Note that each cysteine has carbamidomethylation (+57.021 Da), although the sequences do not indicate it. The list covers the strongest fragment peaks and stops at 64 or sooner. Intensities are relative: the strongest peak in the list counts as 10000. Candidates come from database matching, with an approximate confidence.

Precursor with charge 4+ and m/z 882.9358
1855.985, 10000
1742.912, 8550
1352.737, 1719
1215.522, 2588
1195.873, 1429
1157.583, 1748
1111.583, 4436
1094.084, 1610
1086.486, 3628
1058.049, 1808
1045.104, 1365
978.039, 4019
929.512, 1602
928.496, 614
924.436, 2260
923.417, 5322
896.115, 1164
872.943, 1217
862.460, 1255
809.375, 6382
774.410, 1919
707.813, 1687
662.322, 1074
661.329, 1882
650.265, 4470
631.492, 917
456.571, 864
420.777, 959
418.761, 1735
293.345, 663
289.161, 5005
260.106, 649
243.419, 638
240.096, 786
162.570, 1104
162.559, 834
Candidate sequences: {"NVTHEDINYEQACVLYNLGALHSLLGTVDNR": "highly likely, 90%"}
Modified residues: only the fixed ones; Calculated monoisotopic mass: 3527.7103 Da; Precursor error: +1.1 ppm; Matched intensity: 70%; Precursor neutral mass: 3527.714 Da
What each peak is:
260.11	internal CV
289.16	y2
661.33	y6
707.81	b12 2+
774.41	y7
809.38	b7
923.42	b8
928.50	y17 2+
978.04	y18 2+
1058.05	y19 2+
1086.49	b9
1111.58	y10
1157.58	y21 2+
1215.52	b10
1352.74	y13
1742.91	y16
1855.99	y17

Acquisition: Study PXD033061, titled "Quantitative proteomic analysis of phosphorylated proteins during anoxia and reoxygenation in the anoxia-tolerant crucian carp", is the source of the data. Derived from Carassius carassius. Experimental condition: material: brain; extract: phosphopeptides (TiO2 enrichment). Proteolytic enzyme: trypsin. The peptides were measured on Q Exactive.